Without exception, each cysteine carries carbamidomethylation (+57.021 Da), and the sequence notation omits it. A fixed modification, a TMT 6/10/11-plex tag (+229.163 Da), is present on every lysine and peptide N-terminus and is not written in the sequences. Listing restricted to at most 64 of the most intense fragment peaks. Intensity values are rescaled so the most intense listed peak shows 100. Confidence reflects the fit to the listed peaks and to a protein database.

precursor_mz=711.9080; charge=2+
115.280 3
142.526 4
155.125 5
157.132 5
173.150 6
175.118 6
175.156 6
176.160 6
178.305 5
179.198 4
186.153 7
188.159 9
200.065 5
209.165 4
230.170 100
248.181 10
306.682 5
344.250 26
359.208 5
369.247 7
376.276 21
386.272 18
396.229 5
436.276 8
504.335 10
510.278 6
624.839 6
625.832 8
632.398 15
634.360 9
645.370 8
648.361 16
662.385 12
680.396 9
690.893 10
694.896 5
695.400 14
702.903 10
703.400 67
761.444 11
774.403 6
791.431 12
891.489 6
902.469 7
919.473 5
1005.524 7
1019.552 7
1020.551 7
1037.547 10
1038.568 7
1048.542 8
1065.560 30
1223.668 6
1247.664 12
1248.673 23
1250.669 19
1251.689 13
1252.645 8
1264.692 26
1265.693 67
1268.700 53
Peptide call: RFEEQQK
Confidence: good
Intensity explained: 37% | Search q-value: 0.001 | Measured neutral mass: 1421.801 Da | Residues whose order the peaks leave open: F2-E3
Peak annotations: 230.170 cleaved tag; 376.276 y1; 386.272 b1; 504.335 y2; 510.278 y6-H2O++; 632.398 y3; 662.385 b3; 702.903 parent-H2O++; 703.400 parent-NH3++; 761.444 y4; 774.403 b4-NH3; 791.431 b4; 902.469 b5-NH3; 1037.547 y6

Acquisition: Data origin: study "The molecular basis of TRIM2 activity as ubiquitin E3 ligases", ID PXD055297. The study covers Homo sapiens and Mus musculus. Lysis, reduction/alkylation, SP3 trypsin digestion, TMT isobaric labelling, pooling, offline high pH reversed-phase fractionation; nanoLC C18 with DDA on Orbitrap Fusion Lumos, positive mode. Sample details: method: TMT isobaric labelling, high pH reversed-phase fractionation, nanoLC-MS/MS DDA; fraction: fraction 10. enzyme=trypsin. How were the ions fragmented? By HCD.